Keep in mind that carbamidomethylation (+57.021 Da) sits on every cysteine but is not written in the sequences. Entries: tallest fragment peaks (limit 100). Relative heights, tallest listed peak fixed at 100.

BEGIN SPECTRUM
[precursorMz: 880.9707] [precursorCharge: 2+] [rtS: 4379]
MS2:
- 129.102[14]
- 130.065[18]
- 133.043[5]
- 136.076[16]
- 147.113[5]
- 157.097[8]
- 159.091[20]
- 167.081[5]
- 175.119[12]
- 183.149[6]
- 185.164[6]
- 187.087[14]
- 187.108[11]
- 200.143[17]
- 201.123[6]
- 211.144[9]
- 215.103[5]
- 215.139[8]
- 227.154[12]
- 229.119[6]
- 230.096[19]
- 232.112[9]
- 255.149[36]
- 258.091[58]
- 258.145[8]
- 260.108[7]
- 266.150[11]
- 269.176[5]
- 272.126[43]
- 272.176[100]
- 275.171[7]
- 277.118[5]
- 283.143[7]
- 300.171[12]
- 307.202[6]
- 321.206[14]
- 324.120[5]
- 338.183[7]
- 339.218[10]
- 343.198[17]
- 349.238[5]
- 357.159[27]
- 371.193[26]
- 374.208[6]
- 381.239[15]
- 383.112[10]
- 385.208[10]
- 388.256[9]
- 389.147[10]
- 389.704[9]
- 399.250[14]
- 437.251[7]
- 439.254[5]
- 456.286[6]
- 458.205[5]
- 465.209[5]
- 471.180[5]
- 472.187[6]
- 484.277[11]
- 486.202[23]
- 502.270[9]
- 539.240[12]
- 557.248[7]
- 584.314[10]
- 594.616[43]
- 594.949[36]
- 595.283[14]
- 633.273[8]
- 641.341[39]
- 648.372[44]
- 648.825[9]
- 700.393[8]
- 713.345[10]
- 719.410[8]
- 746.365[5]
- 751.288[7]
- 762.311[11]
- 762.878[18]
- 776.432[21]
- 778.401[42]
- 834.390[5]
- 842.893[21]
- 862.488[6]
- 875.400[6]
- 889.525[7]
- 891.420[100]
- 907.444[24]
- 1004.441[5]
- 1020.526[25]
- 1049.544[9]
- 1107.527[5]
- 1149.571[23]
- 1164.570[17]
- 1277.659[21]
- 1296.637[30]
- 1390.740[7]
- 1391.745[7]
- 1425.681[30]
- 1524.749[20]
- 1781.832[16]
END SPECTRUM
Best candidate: GVDVILDCIGAPYLQK
How sure: high
Calculated mass: 1759.9179 Da
Precursor mass error: +5.1 ppm
Intensity explained: 20%
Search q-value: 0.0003
Precursor neutral mass: 1759.927 Da
Assigned peaks:
- 129.10: a2
- 133.04: immonium C(cam)
- 136.08: immonium Y
- 147.11: y1
- 157.10: b2
- 258.15: y2-NH3
- 272.13: b3
- 275.17: y2
- 343.20: a4
- 371.19: b4
- 388.26: y3
- 484.28: b5
- 648.37: y5
- 719.41: y6
- 776.43: y7
- 1049.54: y9
- 1164.57: y10
- 1277.66: y11
- 1390.74: y12
- 1391.75: y12 M+1

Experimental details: Sample conditions: organism: Arabidopsis thaliana; strain: Columbia; material: leaf apoplastic fluid; genotype: wild type; extract: Lys-C/trypsin digest. Digest: trypsin. Tandem mass spectra were obtained on Q Exactive by means of HCD fragmentation.